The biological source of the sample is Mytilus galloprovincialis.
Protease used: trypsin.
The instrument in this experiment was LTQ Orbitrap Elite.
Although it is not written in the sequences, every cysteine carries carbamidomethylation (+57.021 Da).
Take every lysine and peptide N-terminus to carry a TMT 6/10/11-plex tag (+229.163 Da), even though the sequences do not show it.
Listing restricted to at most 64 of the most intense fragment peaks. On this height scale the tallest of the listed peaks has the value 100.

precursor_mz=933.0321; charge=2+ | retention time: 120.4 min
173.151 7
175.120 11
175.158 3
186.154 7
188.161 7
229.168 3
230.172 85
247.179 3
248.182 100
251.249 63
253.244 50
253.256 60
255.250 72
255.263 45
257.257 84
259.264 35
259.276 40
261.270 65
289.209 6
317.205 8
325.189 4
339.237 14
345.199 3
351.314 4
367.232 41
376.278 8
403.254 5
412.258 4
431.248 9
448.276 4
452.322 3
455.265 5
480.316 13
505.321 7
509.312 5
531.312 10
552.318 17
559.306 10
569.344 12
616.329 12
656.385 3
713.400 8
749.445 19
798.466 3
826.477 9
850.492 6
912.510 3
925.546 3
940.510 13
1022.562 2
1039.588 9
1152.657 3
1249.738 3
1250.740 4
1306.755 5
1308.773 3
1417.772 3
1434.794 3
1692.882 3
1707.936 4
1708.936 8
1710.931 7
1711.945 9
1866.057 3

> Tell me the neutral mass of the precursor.
1864.050 Da. Working: subtract the proton mass 1.00728 from the m/z, then multiply by 2.

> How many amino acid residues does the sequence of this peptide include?
Peptide length = 16 residues.

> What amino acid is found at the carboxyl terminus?
Residue: arginine (R).

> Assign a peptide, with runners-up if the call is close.
SNQGPLNVLGSPPTVR
How sure: 0.99

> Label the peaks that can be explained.
175.120 -> y1, 230.172 -> whole tag, 289.209 -> a1, 317.205 -> b1, 403.254 -> a2, 431.248 -> b2, 455.265 -> y4-NH3, 531.312 -> a3, 552.318 -> y5-NH3, 559.306 -> b3, 569.344 -> y5, 616.329 -> b4, 656.385 -> y6, 713.400 -> y7, 826.477 -> b6, 912.510 -> a7, 925.546 -> y9, 940.510 -> b7, 1022.562 -> b8-NH3, 1039.588 -> b8, 1152.657 -> b9, 1249.738 -> y12, 1250.740 -> y12 13C, 1306.755 -> y13, 1417.772 -> y14-NH3

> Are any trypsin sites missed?
None were missed.

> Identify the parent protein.
Hemicentin (MGAL_10B047027, A0A8B6FU41), residues 2039 to 2054.